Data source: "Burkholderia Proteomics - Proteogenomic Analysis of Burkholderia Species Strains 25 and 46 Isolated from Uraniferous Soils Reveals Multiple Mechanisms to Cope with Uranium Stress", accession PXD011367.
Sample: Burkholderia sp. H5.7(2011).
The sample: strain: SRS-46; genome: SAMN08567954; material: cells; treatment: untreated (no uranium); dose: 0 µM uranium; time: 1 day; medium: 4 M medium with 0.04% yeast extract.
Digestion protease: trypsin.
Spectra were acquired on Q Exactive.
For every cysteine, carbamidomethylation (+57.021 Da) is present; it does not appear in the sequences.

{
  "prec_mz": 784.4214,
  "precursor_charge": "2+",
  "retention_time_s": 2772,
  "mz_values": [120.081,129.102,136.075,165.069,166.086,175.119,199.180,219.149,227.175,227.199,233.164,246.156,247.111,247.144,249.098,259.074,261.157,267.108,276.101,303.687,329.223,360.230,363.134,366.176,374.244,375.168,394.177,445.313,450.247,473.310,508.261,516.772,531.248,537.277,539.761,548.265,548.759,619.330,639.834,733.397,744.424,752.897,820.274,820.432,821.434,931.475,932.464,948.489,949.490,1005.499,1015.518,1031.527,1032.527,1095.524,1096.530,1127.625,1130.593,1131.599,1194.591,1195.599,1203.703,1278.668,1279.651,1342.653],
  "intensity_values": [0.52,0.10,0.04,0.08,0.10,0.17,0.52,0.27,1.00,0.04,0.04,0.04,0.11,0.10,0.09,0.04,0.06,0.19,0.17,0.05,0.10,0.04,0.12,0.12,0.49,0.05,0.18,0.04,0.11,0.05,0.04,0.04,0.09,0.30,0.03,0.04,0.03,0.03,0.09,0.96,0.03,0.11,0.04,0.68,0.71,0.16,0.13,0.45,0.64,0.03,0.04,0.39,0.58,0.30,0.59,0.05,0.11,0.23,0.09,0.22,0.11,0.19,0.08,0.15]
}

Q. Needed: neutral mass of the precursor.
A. (m/z − 1.00728) × 2 = 1566.828 Da.

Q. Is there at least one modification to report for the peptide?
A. Yes. Reportable: oxidation on M5.

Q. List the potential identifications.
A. LLFVM(+15.99)QSPVSGFAR
Confidence in the match: very high, 99%

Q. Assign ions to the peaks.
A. 227.175 b2, 733.397 y7, 821.434 y8 isotope, 820.432 y8, 120.081 immonium F, 199.180 a2, 374.244 b3, 948.489 y9, 1031.527 y10-CH4SO, 1095.524 y10, 537.277 y5, 219.149 internal FV-CO, 394.177 internal FVM(+15.99), 175.119 y1, 276.101 internal M(+15.99)Q, 363.134 internal M(+15.99)QS, 247.111 internal VM(+15.99), 1130.593 y11-CH4SO, 450.247 y4, 247.144 internal FV, 1194.591 y11, 261.157 internal LF, 375.168 internal VM(+15.99)Q, 473.310 b4, 548.265 y10 2+, 233.164 internal LF-CO, 445.313 a4, 246.156 y2, 360.230 internal LFV

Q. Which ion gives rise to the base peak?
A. mz=227.175; ion=b2; description=the first 2 residues (LL), charge 1+

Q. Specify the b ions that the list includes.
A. b2, b3 and b4.